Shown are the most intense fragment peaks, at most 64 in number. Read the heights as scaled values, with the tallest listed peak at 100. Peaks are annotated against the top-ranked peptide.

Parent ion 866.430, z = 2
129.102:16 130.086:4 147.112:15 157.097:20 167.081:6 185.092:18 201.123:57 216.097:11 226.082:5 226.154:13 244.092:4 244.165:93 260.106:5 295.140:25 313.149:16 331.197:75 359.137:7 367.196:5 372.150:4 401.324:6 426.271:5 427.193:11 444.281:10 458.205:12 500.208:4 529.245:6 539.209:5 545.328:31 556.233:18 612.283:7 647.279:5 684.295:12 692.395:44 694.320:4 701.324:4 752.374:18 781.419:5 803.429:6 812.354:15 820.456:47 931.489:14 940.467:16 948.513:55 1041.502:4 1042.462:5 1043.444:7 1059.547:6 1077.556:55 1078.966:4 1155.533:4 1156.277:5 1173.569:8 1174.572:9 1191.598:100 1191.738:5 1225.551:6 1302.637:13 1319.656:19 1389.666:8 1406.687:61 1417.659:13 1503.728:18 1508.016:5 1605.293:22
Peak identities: y1-H2O 129.102, y1-NH3 130.086, y1 147.112, PS-CO internal 157.097, PS-H2O internal 167.081, PS internal 185.092, a2 201.123, SQ internal 216.097, NE-H2O internal 226.082, y2-H2O 226.154, NE internal 244.092, y2 244.165, PSQ-H2O internal 295.140, PSQ internal 313.149, y3 331.197, QNE internal 372.150, y4-H2O 426.271, PSQN internal 427.193, y4 444.281, QNEQ internal 500.208, y5 545.328, PSQNE internal 556.233, PSQNEQ internal 684.295, y6 692.395, y13++ 752.374, y7-NH3 803.429, y7 820.456, y8-NH3 931.489, y8 948.513, y9-H2O 1059.547, y9 1077.556, y10-NH3 1174.572, y10 1191.598, y11-NH3 1302.637, y11 1319.656, y12-NH3 1389.666, y12 1406.687, y13 1503.728
Ranking:
* DIPSQNEQQFTLSPK (0.99)
Modifications: none; Formula: C75H118N20O27; Calculated monoisotopic mass: 1730.8475 Da; Share of listed intensity explained: 83%; From protein: AP complex subunit beta (A0A3Q0KED0); Protein positions: 888-902; Protein's organism: Schistosoma mansoni; Precursor neutral mass: 1730.845 Da

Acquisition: The sample was taken from Schistosoma mansoni. Sample details: material: esophageal fragment of adult worm; time: adult, 45 days after mouse infection. The protease here was trypsin. What were the spectra measured on? Q Exactive HF.